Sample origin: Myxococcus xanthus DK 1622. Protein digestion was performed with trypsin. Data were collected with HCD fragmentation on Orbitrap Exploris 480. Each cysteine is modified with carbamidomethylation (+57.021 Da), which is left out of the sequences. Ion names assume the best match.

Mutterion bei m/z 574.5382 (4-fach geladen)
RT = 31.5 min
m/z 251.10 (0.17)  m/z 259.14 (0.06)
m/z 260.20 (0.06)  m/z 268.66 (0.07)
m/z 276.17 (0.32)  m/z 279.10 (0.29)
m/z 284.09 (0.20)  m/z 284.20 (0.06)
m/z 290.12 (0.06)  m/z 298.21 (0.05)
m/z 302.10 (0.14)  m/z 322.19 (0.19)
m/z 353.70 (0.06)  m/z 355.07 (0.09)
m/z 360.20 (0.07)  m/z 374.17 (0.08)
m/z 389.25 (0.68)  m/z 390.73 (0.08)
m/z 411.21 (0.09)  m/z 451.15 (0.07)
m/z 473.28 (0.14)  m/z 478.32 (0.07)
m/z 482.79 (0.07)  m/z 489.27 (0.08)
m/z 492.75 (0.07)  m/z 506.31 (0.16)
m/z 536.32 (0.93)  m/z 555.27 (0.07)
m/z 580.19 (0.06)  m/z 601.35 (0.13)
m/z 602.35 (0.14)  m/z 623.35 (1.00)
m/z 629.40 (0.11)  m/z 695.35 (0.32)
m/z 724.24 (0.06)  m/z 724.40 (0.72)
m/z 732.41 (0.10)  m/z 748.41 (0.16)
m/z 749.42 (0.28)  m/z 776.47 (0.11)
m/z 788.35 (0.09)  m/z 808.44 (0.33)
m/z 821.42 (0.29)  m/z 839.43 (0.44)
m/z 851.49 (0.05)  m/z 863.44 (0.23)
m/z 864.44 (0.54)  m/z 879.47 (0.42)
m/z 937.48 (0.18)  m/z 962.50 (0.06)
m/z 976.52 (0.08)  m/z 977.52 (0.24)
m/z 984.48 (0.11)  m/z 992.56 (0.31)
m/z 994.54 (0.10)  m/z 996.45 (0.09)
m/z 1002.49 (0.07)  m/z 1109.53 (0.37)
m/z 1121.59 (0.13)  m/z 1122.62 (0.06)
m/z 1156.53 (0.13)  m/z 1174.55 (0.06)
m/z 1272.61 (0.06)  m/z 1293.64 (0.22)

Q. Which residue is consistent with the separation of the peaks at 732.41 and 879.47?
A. The observed gap, 147.06, agrees with the residue mass of phenylalanine (F), 147.07.

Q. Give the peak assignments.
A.
y2 +TR	276.17
y3 +L	389.25
y4 +F	536.32
y4(2+)	268.66
y5 +S	623.35
y6 +T	724.40
y7 +D	839.43
y8 +Y	1002.49
y10 +GD	1174.55
b3 +AIL	298.21
b5 +AH	506.31
b7 +PE	732.41
b8 +F	879.47
b9 +I	992.56
b10 +E	1121.59
b12 +GD	1293.64
y2-NH3	259.14
y6-H2O(2+)	353.70
y7-H2O	821.42
y7-H2O(2+)	411.21
y8-H2O	984.48
y8-H2O(2+)	492.75
y10-H2O	1156.53
a5	478.32
internal-DY-CO	251.10
internal-DY	279.10
internal-EGD-H2O	284.09
internal-EGD	302.10
internal-LAH	322.19
internal-PEF	374.17
internal-GDYD	451.15

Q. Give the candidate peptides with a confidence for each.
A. AILAHPEFIEGDYDTSFLTR
Confidence: 0.99
Likely co-fragmented peptide: GLLDFQLNAR, 2+, precursor 573.82. Ions: b3 284.20, y3 360.20, y4 473.28, y6 748.41, y7 863.44, y8 976.52